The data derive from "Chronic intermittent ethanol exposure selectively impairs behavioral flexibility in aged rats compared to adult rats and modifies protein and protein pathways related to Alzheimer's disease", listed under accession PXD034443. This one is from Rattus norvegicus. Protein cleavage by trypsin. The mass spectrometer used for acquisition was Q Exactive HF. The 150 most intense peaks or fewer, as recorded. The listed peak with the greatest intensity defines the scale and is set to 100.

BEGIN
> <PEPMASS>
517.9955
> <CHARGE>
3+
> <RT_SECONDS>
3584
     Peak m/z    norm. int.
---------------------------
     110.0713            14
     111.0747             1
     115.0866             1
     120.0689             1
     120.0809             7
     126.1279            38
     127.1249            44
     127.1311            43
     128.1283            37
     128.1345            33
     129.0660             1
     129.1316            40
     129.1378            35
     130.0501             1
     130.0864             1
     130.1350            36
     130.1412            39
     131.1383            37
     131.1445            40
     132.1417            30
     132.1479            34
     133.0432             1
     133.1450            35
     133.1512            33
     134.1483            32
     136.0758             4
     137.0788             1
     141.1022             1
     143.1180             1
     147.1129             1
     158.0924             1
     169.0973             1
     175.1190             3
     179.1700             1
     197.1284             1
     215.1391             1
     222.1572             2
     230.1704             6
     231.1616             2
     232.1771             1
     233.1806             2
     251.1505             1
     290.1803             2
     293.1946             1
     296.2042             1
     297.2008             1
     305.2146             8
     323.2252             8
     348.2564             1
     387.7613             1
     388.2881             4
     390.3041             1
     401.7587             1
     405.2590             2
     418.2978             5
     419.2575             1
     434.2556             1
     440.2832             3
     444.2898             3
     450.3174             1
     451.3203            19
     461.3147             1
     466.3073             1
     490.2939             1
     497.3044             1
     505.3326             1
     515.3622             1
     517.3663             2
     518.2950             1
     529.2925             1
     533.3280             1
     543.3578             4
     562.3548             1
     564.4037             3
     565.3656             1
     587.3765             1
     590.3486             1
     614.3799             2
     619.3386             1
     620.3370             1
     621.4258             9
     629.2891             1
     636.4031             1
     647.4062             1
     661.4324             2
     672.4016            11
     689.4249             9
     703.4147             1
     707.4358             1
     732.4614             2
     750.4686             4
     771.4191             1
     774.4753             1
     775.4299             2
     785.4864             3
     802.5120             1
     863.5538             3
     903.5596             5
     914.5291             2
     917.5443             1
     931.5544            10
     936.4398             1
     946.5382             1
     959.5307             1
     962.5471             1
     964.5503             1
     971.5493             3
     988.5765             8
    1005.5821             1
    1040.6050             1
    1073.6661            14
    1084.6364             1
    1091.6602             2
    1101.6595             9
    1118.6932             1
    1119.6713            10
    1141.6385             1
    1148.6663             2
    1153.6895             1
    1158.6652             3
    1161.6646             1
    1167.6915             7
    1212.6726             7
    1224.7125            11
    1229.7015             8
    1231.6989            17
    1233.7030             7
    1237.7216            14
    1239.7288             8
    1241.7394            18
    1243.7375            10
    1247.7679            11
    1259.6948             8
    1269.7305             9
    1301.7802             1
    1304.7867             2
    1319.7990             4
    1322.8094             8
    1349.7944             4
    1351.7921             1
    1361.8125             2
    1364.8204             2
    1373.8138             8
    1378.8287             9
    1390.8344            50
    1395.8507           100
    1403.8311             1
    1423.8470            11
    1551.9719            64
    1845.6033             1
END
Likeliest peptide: (tmtpro)-RVELEGLK(tmtpro)
ID confidence: 0.99
Mass error: +0.4 ppm
Explained intensity: 62%
Backbone bonds with an ion: 6 of 7
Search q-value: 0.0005
Protein: High affinity cGMP-specific 3',5'-cyclic phosphodiesterase 9A (Pde9a, Q8QZV1)
Protein positions: 127-134
Species: Rattus norvegicus
Precursor neutral mass: 1550.965 Da
Stretches of unproven order: V2-E3
Labelled peaks: 1551.9719 parent; 127.1249 tag reporter; 127.1311 tag reporter; 131.1445 tag reporter; 129.1316 tag reporter; 130.1412 tag reporter; 126.1279 tag reporter; 128.1283 tag reporter; 131.1383 tag reporter; 130.1350 tag reporter; 133.1450 tag reporter; 129.1378 tag reporter; 132.1479 tag reporter; 133.1512 tag reporter; 128.1345 tag reporter; 134.1483 tag reporter; 132.1417 tag reporter; 451.3203 y1; 1073.6661 a7; 672.4016 b3-NH3; 931.5544 b5; 689.4249 b3; 621.4258 y3; 1101.6595 b7; 988.5765 b6; 305.2146 cleaved tag; 903.5596 a5; 750.4686 y4; 543.3578 b2-NH3; 785.4864 b4-NH3; 971.5493 b6-NH3; 863.5538 y5; 564.4037 y2; 914.5291 b5-NH3; 661.4324 a3; 1091.6602 y7; 732.4614 y4-H2O; 231.1616 b1^2; 802.5120 b4; 1084.6364 b7-NH3; 401.7587 b4^2; 461.3147 b1